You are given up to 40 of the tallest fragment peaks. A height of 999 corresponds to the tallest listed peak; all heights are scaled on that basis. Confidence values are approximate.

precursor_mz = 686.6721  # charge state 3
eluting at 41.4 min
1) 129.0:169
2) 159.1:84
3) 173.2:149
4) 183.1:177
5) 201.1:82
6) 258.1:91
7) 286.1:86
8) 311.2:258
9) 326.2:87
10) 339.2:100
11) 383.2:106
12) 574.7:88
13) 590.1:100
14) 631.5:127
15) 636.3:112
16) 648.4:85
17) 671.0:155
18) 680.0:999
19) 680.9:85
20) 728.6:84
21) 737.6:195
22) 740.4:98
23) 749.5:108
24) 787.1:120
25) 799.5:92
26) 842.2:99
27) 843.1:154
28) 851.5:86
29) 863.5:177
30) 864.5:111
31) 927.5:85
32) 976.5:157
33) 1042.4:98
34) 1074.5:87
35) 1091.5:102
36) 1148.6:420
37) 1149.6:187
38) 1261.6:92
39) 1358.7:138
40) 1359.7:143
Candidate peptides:
1. EAGVEVDPLGDLNTESERK (0.99)
Mods: none | Calculated monoisotopic mass: 2056.9913 Da | Matched intensity: 71% | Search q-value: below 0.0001 | Observed mass: 2056.994 Da
Labelled peaks: y5 648.4, y6 +T 749.5, y7 +N 863.5, y8 +L 976.5, y9 +D 1091.5, y10 +G 1148.6, y10^2+ 574.7, y11 +L 1261.6, y11^2+ 631.5, y12 +P 1358.7, y12^2+ 680.0, y13^2+ +D 737.6, y14^2+ +V 787.1, y15^2+ +E 851.5, b2 +EA 201.1, b3 +G 258.1, y2-NH3 286.1, y12-H2O^2+ 671.0, y13-H2O^2+ 728.6, b2-H2O 183.1, b4-H2O 339.2, a2 173.2, y7 iso1 864.5, y10 iso1 1149.6, y12 iso1 1359.7

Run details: Sample origin: Arabidopsis thaliana. Conditions of this sample: treatment: CLE45 peptide; material: roots; dose: 20 nM; time: 3 h treatment; extract: anti-GFP immunoprecipitate, gel lane 15-250 kDa. Enzyme used for proteolysis: trypsin. Source instrument: Orbitrap Fusion. Fragment tolerance: 0.5 m/z.